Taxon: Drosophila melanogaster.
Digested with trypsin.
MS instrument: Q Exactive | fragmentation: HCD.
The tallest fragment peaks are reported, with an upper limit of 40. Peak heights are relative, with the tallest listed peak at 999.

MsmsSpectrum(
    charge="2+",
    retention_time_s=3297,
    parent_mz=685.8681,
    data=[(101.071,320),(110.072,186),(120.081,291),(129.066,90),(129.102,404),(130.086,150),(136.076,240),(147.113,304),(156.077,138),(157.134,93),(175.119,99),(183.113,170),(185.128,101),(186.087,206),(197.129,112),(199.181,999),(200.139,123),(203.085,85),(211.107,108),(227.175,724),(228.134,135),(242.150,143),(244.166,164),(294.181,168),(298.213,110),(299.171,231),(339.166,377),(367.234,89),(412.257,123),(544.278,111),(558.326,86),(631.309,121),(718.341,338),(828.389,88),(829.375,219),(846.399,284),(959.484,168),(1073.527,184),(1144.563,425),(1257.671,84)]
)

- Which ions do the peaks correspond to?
  147.11 [y1], 294.18 [y2], 544.28 [y4], 631.31 [y5], 718.34 [y6], 846.40 [y7], 959.48 [y8], 1073.53 [y9], 1144.56 [y10], 227.18 [b2], 298.21 [b3], 412.26 [b4], 129.10 [y1-H2O], 130.09 [y1-NH3], 828.39 [y7-H2O], 829.38 [y7-NH3], 199.18 [a2], 157.13 [internal LA-CO], 185.13 [internal LA], 186.09 [internal AN], 200.14 [internal NI-CO], 228.13 [internal NI], 242.15 [internal IQ], 299.17 [internal LAN], 101.07 [imm Q], 120.08 [imm F], 136.08 [imm Y]

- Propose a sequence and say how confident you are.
    ILANIQSSSYFK 99%

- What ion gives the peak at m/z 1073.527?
  Assignment for m/z 1073.527: y9, i.e. the last 9 residues (NIQSSSYFK), charge 1+.

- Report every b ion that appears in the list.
  b2, b3 and b4.